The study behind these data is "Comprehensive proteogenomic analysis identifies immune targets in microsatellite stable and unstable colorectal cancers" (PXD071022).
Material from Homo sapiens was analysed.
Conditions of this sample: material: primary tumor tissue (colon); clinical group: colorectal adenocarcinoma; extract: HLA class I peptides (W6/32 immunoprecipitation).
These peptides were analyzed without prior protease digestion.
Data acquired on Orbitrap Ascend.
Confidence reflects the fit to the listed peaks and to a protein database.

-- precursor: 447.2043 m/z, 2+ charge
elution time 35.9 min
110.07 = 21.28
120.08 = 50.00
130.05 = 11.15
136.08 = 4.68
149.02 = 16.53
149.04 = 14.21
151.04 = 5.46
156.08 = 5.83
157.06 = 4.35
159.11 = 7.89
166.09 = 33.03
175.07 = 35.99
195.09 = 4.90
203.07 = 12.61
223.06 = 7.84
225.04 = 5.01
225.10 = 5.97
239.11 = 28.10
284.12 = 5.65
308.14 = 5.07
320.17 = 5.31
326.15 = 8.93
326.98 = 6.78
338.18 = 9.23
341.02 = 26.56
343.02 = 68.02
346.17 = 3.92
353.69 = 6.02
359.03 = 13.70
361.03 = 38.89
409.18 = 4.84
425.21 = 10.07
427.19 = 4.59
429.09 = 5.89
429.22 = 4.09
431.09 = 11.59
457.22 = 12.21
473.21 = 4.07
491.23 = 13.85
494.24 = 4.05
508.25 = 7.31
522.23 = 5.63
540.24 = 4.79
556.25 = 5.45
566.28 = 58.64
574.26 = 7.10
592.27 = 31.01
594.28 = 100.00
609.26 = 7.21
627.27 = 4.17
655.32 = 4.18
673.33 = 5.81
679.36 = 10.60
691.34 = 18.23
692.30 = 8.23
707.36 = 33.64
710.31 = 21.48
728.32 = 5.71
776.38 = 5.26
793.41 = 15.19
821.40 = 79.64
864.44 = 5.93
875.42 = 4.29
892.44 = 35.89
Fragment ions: 166.09: y1 | 491.23: y4 | 592.27: y5 | 691.34: y6 | 346.17: y6^2 | 203.07: b2 | 540.24: b5 | 627.27: b6 | 728.32: b7 | 473.21: y4-H2O | 574.26: y5-H2O | 673.33: y6-H2O | 284.12: b3-H2O | 522.23: b5-H2O | 609.26: b6-H2O | 710.31: b7-H2O | 175.07: a2 | 308.14: internal-THS-H2O | 320.17: internal-VTH-H2O | 326.15: internal-THS | 338.18: internal-VTH | 425.21: internal-SVTH | 427.19: internal-THST | 110.07: immonium H | 120.08: immonium F
ID: DSVTHSTF, confident, 99%
Elemental formula: C38H56N10O15
Theoretical neutral mass: 892.3927 Da
Precursor error: +1.5 ppm
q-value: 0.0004
Protein match: ETS-related transcription factor Elf-5 (ELF5, Q9UKW6)
Taxon: Homo sapiens
Measured neutral mass: 892.394 Da